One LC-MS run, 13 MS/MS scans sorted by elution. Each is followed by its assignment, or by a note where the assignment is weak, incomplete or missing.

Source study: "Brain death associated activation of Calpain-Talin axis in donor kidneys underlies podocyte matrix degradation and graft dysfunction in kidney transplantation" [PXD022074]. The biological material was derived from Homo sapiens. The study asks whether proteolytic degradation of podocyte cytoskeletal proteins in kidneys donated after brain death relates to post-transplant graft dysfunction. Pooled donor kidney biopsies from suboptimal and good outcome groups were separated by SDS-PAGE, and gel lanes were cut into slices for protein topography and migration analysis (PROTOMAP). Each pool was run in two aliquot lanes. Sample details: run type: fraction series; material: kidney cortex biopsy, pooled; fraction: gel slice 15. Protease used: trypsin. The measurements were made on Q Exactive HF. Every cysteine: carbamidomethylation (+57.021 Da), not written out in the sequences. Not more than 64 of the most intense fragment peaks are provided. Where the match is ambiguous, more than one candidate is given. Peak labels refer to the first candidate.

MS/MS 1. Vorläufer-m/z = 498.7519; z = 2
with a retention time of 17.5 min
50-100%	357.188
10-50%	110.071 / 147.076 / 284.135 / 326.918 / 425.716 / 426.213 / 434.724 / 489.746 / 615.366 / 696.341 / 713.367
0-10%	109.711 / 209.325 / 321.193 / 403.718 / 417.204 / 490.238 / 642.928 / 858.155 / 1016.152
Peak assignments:
147.076,y1
284.135,y2
713.367,b6
357.188,b6++
425.716,b7++
696.341,b6-NH3
417.204,b7-NH3++
489.746,prec-H2O++
490.238,prec-NH3++
110.071,imm. H
Top candidate: RRVEGDHQ
Confidence: good
Chemical formula: C39H65N17O14
Precursor error: -0.4 ppm

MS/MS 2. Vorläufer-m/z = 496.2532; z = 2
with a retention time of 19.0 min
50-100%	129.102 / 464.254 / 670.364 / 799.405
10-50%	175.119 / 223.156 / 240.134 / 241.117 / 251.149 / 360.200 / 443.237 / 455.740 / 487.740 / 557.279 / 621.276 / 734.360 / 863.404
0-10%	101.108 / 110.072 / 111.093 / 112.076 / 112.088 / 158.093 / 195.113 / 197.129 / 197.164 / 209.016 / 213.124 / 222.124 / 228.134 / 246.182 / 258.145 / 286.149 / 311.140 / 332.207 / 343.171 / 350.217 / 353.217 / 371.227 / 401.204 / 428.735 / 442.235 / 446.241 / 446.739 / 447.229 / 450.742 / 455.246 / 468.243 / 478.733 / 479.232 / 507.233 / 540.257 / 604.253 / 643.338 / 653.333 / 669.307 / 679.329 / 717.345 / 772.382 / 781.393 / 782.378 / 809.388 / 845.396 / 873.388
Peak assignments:
175.119,y1
360.200,y3
507.233,y4
621.276,y5
311.140,y5++
734.360,y6
863.404,y7
258.145,b2
371.227,b3
158.093,y1-NH3
286.149,y2-NH3
343.171,y3-NH3
443.237,y4-CH4SO
557.279,y5-CH4SO
604.253,y5-NH3
670.364,y6-CH4SO
799.405,y7-CH4SO
845.396,y7-H2O
240.134,b2-H2O
241.117,b2-NH3
353.217,b3-H2O
468.243,b4-NH3
101.108,a1
464.254,prec-CH4SO++
487.740,prec-NH3++
112.088,imm. R-NH3
Top candidate: KELNM(ox)GQR
Confidence: firm
Chemical formula: C39H70N14O14S
Precursor error: +0.2 ppm

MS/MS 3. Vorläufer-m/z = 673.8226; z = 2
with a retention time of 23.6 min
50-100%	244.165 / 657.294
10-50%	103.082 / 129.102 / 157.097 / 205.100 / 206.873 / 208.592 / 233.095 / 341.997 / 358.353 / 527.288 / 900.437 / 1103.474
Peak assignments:
244.165,y2
900.437,y8
233.095,b2
1103.474,b10
129.102,y1-H2O
205.100,a2
657.294,int PNSRSD
Top candidate: TMVDPNSRSDPK
Confidence: good
Chemical formula: C54H91N17O21S
Precursor error: +0.8 ppm

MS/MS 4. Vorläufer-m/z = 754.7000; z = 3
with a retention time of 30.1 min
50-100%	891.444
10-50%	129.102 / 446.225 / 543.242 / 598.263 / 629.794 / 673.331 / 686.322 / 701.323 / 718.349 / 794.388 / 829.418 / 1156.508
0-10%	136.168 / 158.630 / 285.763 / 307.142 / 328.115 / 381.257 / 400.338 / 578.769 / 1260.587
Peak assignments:
307.142,y2
598.263,y5
794.388,y7
891.444,y8
446.225,y8++
701.323,b6
829.418,b7
1156.508,b10
578.769,b10++
686.322,b12++
129.102,y1-H2O
673.331,a6
328.115,int PDD
543.242,int PDDSK
Top candidate: RPMGQMKPDDSKPPVYGACK
Confidence: good
Chemical formula: C96H156N28O29S3
Precursor error: +1.2 ppm

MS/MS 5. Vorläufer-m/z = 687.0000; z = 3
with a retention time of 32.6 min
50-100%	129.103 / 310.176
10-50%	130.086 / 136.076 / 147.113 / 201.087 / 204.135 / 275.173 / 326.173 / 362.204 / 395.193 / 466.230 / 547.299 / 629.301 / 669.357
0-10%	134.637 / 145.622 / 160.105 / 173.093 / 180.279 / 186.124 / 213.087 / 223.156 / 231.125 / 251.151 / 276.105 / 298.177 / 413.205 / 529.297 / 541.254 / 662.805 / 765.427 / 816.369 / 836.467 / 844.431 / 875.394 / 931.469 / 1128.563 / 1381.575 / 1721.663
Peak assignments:
147.113,y1
310.176,y2
629.301,y5
844.431,y7
931.469,y8
466.230,y8++
1381.575,y12
816.369,y14++
201.087,b2
875.394,b16++
129.103,y1-H2O
130.086,y1-NH3
547.299,b5-H2O
173.093,a2
186.124,int KG
223.156,int HI-CO
251.151,int HI
136.076,imm. Y
Top candidate: EAVKHIGYDDSSKGFDYK
Confidence: good
Chemical formula: C92H135N23O31
Precursor error: +4.2 ppm

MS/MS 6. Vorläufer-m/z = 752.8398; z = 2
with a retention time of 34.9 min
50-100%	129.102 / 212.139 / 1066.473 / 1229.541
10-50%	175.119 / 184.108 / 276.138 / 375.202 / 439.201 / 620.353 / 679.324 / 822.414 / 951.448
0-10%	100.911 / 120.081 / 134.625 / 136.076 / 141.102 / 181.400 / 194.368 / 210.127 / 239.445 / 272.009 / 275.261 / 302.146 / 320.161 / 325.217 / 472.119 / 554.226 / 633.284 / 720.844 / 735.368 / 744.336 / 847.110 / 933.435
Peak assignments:
175.119,y1
620.353,y5
735.368,y6
822.414,y7
951.448,y8
1066.473,y9
1229.541,y10
679.324,y11++
276.138,b2
439.201,b3
554.226,b4
933.435,y8-H2O
212.139,b2-CH4SO
375.202,b3-CH4SO
720.844,prec-CH4SO++
744.336,prec-NH3++
120.081,imm. F
136.076,imm. Y
Top candidate: M(ox)KYDESDNAFIR
Confidence: firm
Chemical formula: C64H97N17O23S
Precursor error: -0.9 ppm

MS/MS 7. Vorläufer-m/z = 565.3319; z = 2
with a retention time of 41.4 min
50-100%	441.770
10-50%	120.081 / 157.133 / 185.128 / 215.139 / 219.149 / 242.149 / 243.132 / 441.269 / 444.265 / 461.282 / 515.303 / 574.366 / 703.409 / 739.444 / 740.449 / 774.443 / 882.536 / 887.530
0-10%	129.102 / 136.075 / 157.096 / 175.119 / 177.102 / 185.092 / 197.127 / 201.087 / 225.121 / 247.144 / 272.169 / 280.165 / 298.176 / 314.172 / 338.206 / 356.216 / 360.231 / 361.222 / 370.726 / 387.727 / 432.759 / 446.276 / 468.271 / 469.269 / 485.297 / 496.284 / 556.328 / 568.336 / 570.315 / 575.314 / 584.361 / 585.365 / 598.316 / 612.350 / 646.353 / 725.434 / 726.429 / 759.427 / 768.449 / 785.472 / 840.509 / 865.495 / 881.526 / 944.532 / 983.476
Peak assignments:
360.231,y3
461.282,y4
574.366,y5
703.409,y6
774.443,y7
387.727,y7++
887.530,y8
444.265,y8++
243.132,b2
356.216,b3
129.102,y1-H2O
225.121,b2-H2O
338.206,b3-H2O
215.139,a2
556.328,prec-H2O++
314.172,int LAE
Top candidate: EILAELTGRK
Confidence: firm
Chemical formula: C49H88N14O16
Precursor error: -0.9 ppm

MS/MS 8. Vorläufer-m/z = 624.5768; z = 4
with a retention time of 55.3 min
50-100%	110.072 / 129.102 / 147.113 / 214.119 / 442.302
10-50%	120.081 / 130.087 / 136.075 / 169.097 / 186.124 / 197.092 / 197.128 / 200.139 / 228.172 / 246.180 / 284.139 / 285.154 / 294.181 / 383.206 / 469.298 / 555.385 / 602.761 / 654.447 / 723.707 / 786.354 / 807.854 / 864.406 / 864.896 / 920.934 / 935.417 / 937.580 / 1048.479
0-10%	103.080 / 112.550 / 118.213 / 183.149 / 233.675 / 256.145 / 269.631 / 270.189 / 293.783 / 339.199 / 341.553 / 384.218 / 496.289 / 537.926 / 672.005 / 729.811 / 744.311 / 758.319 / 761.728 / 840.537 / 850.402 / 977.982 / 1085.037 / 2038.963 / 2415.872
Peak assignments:
147.113,y1
246.180,y2
442.302,y4
555.385,y5
654.447,y6
840.537,y7
937.580,y8
469.298,y8++
1085.037,y19++
723.707,y19+++
214.119,b2
384.218,b4
129.102,y1-H2O
130.087,y1-NH3
228.172,y2-H2O
197.092,b2-NH3
186.124,a2
197.128,int PV
256.145,int PW-CO
284.139,int PW
285.154,int NLG
383.206,int PWV
496.289,int PWVL
110.072,imm. H
136.075,imm. Y
Top candidate: VNLGVGAYRTDDCHPWVLPVVK
Confidence: good
Chemical formula: C113H175N31O31S
Precursor error: -0.4 ppm

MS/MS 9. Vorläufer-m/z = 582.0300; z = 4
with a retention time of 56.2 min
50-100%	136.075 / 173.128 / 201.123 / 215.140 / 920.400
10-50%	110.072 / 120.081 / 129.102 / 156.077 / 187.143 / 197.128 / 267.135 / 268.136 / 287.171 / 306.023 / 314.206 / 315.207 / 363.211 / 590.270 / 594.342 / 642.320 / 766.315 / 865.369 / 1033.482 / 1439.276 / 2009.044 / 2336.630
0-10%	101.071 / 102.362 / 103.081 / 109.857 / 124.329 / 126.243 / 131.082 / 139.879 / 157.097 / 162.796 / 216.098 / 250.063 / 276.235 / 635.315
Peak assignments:
156.077,y1
766.315,y6
865.369,y7
590.270,y11++
920.400,b8
1033.482,b9
216.098,int SAG
314.206,int LLS
101.071,imm. Q
110.072,imm. H
136.075,imm. Y
Top candidate: YDDRAIGELLSAGVVDQHETH
Confidence: good
Chemical formula: C99H153N29O36
Precursor error: -5.3 ppm

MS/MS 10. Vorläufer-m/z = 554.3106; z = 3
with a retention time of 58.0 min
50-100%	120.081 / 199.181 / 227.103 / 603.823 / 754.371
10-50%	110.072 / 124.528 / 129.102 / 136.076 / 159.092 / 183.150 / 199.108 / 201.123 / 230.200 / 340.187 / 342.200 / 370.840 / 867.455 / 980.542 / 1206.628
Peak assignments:
754.371,y6
867.455,y7
980.542,y8
1206.628,y10
603.823,y10++
342.200,b3
129.102,y1-H2O
199.181,a2
199.108,int PE-CO
227.103,int PE
340.187,int LPE
136.076,imm. Y
Top candidate: ILDLPELIDNSKYK
Confidence: good
Chemical formula: C76H125N17O24
Precursor error: +1.0 ppm

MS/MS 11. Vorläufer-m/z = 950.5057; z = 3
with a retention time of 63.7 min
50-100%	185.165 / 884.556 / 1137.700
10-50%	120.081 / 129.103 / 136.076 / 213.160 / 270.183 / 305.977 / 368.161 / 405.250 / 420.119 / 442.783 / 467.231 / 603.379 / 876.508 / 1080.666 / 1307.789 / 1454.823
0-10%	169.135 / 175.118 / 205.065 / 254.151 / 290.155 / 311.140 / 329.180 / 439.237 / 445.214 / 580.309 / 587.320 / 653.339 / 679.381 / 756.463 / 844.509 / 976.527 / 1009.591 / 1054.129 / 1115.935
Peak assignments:
603.379,y6
884.556,y9
442.783,y9++
1080.666,y11
1137.700,y12
1307.789,y14
1454.823,y15
876.508,y18++
213.160,b2
270.183,b3
580.309,b5
679.381,b6
129.103,y1-H2O
844.509,y18-CH4SO++
185.165,a2
205.065,int M(ox)G
254.151,int GPV
311.140,int YF
329.180,int AISG
368.161,int GYF
420.119,int SGCD
445.214,int PSIM(ox)
467.231,int VGYF
120.081,imm. F
136.076,imm. Y
Top candidate: IVGYFVSGCDPSIM(ox)GIGPVPAISGALKK
Confidence: good
Chemical formula: C129H209N31O37S2
Precursor error: +3.0 ppm

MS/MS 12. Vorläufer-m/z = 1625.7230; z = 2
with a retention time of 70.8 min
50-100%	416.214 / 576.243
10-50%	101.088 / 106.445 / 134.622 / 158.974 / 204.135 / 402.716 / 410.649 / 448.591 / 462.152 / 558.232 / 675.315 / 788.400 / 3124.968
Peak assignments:
204.135,y2
416.214,y4
576.243,y5
675.315,y6
788.400,y7
558.232,y5-H2O
Top candidate: NYDGDVQSDSVAQGYGSLGMMTSVLVCPDGK
Confidence: tentative

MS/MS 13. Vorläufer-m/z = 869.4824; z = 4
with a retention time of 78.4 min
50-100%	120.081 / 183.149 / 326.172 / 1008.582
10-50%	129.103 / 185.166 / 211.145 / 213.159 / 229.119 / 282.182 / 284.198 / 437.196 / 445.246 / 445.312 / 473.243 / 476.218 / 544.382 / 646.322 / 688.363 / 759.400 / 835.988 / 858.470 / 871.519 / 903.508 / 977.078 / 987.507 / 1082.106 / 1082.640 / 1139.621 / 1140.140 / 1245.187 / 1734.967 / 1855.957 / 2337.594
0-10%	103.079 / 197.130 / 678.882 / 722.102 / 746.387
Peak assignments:
445.312,y4
544.382,y5
1734.967,y16
903.508,y17++
1008.582,y19++
1082.106,y20++
1139.621,y21++
213.159,b2
284.198,b3
688.363,b7
759.400,b8
858.470,b9
987.507,b10
129.103,y1-H2O
185.166,a2
183.149,int PI-CO
197.130,int PV
211.145,int PI
229.119,int VE
282.182,int PIA
326.172,int VEP
120.081,imm. F
Top candidate: IVAFADAAVEPIDFPIAPVYAASM(ox)VLKDVGLKK
Confidence: good
Chemical formula: C163H260N36O45S
Precursor error: +3.5 ppm